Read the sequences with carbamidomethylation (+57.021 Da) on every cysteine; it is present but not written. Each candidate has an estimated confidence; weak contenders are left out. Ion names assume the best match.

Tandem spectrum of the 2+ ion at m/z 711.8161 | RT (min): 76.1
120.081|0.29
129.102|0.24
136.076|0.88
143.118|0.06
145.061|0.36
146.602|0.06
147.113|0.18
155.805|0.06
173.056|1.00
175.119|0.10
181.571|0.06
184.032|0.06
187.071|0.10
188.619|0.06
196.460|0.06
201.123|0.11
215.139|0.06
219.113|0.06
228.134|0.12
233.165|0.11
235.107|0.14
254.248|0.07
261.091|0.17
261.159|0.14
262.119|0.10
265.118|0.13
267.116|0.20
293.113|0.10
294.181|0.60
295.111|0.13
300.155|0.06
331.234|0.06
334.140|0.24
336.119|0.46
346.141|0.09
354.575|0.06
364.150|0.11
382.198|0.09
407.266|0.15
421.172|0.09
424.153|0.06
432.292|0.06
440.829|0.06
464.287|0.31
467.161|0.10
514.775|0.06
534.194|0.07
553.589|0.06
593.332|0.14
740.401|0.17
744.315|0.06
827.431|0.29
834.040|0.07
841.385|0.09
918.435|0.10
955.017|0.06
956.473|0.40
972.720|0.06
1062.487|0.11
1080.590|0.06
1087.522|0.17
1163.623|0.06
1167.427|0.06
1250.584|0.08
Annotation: 173.056 = b1, 136.076 = Imm-Y, 294.181 = y2, 336.119 = b2, 956.473 = y8, 145.061 = a1, 464.287 = y4, 827.431 = y7, 120.081 = Imm-F, 129.102 = y1-H2O, 334.140 = internal FEG, 267.116 = internal YM-CO, 147.113 = y1, 740.401 = y6, 261.091 = internal ME, 1087.522 = y9, 407.266 = y3, 235.107 = internal SF, 261.159 = internal IF, 593.332 = y5, 295.111 = internal YM, 233.165 = internal IF-CO, 364.150 = internal ESF, 467.161 = b3, 187.071 = internal EG, 421.172 = internal SFEG, 346.141 = internal ESF-H2O, 1250.584 = y10, 300.155 = internal EGI, 424.153 = internal YME
Match: [Carbamyl]-EYMESFEGIFK (99%)
PTMs: carbamylation on the N-terminus; Chemical formula: C65H91N13O21S; Error: +0.2 ppm; Matched intensity: 75%; Source protein: Pre-mRNA-splicing factor CWC22 homolog (CWC22, Q9HCG8); Neutral mass: 1421.618 Da

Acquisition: The sample was prepared from Homo sapiens. Sample conditions: clinical group: histologically normal; time: adult; material: monocytes; extract: basic reversed-phase peptide fractionation; method: basic reversed-phase fractionation, LTQ Orbitrap Elite; fraction: 15. enzyme=trypsin. Fragmentation | HCD.